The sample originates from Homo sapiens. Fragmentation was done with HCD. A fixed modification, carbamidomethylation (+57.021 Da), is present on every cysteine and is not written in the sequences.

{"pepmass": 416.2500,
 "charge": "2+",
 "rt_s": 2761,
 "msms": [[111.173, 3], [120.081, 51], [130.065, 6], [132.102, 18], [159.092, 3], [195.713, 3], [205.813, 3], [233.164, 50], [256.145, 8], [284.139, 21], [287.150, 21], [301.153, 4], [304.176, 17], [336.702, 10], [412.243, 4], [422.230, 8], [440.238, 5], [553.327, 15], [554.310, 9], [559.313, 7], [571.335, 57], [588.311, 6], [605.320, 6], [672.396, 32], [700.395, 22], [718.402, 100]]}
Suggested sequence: LFRPWL
ID confidence: favoured
Next best: nothing close
Measured neutral mass: 830.485 Da
Labelled peaks:
- immonium F, 120.08
- y1, 132.10
- immonium W, 159.09
- a2, 233.16
- PW-CO internal, 256.15
- PW internal, 284.14
- FR internal, 304.18
- RPW internal, 440.24
- y4-H2O, 553.33
- y4-NH3, 554.31
- y4, 571.34
- a5, 672.40
- b5, 700.40
- y5, 718.40